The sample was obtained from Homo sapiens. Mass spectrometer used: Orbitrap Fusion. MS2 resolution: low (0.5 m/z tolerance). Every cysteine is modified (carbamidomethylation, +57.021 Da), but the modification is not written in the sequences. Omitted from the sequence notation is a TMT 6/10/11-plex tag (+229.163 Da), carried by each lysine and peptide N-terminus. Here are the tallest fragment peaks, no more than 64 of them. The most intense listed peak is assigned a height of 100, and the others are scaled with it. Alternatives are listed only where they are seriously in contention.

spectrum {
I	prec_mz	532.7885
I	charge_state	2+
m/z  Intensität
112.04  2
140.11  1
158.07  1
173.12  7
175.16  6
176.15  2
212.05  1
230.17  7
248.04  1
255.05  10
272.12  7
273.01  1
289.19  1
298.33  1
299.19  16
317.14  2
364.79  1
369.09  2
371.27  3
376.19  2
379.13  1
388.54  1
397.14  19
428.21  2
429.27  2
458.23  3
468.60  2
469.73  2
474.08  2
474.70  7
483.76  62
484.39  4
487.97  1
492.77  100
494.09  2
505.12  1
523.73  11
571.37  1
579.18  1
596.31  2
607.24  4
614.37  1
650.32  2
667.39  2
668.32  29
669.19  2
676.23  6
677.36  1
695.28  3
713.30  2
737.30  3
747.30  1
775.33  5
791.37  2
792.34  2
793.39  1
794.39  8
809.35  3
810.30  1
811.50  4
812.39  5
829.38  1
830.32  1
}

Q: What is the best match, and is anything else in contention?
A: S[+79.9663]PLSVPR
Confidence: 99%

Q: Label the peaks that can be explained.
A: 175.16: y1, 272.12: y2, 371.27: y3, 458.23: y4, 668.32: y6, 397.14: b1, 494.09: b2, 607.24: b3, 255.05: y2-NH3, 596.31: b4-H3PO4, 676.23: b4-H2O, 695.28: b5-H3PO4, 775.33: b5-H2O, 369.09: a1, 483.76: precursor-H3PO4²⁺, 523.73: precursor-H2O²⁺, 669.19: y6 iso1, 677.36: b4-H2O iso1

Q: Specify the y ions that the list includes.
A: y1, y2, y3, y4 and y6.

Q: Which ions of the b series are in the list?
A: b1, b2 and b3.

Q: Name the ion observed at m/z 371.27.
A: m/z 371.27 represents y3, namely the last 3 residues (VPR), charge 1+.